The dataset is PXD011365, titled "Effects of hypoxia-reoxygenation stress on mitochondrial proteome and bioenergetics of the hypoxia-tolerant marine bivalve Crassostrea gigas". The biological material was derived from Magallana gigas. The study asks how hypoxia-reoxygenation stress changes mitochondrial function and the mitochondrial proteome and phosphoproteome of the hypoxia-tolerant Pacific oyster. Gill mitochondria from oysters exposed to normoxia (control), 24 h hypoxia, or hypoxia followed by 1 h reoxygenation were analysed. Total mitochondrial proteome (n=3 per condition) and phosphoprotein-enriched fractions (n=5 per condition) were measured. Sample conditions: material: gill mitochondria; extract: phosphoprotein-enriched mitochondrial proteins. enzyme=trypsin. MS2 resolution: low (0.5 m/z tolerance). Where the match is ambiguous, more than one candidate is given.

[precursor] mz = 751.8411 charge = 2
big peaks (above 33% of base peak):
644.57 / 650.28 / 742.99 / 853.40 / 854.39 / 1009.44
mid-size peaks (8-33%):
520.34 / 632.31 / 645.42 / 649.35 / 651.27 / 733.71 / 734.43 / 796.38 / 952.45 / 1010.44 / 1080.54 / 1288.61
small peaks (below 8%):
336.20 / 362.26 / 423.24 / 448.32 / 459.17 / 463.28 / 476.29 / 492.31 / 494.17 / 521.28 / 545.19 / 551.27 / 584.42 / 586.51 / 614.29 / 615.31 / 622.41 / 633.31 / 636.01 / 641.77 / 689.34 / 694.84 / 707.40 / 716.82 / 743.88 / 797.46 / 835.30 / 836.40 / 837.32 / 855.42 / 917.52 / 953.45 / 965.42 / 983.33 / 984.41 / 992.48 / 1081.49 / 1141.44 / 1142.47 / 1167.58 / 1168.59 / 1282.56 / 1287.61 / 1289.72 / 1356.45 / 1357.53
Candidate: GYDSAGVGFEGTNTK 0.99
Modifications: none; Share of listed intensity explained: 63%; Backbone bonds with an ion: 12 of 14; Measured neutral mass: 1501.668 Da
Peak assignments: y(3) 362.26 | y(4) 463.28 | y(5) 520.34 | y(6) 649.35 | y(7) 796.38 | y(8) 853.40 | y(9) 952.45 | y(10) 1009.44 | y(11) 1080.54 | y(12) 1167.58 | y(12) 2+ 584.42 | y(13) 1282.56 | y(13) 2+ 641.77 | b(3) 336.20 | b(4) 423.24 | b(5) 494.17 | b(6) 551.27 | b(7) 650.28 | b(8) 707.40 | b(10) 983.33 | b(12) 1141.44 | b(14) 1356.45 | y(8)-H2O 835.30 | y(10)-NH3 992.48 | b(5)-H2O 476.29 | b(8)-H2O 689.34 | b(10)-H2O 965.42 | b(7)-H2O or y(6)-NH3 632.31 | p-H2O 2+ 742.99 | y(5) isotope 521.28 | b(7) isotope 651.27 | y(7) isotope 797.46 | y(9) isotope 953.45 | b(10) isotope 984.41 | y(10) isotope 1010.44 | y(11) isotope 1081.49 | y(12) isotope 1168.59